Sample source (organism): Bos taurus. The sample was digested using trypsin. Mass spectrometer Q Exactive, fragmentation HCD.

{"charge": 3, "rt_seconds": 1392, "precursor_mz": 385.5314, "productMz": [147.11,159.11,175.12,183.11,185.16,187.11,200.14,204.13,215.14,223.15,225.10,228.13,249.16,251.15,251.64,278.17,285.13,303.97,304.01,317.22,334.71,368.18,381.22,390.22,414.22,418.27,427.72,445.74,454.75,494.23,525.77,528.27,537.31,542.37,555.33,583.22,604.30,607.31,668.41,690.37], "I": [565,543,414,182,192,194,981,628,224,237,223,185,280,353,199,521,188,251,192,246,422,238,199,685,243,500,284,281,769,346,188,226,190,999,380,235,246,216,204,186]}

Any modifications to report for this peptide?
The answer is no.

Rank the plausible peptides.
1. NDQEIHTLGK, probability 99%

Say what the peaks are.
y1 = 147.11; y3++ = 159.11; y2-NH3 = 187.11; y2 = 204.13; internal TL = 215.14; internal IH-CO = 223.15; internal IH = 251.15; y5++ = 278.17; y3 = 317.22; y6++ = 334.71; y7-H2O++ = 390.22; y4 = 418.27; y8-NH3++ = 454.75; y5-H2O = 537.31; y5 = 555.33; y6 = 668.41

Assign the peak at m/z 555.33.
The signal at m/z 555.33 is annotated y5: the last 5 residues (HTLGK), charge 1+.

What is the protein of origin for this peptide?
Cordon-bleu WH2 repeat protein like 1 (COBLL1, A0A3Q1NNE9), residues 836 to 845.

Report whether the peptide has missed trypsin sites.
Count: 0.

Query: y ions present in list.
y1, y2, y3, y4, y5 and y6.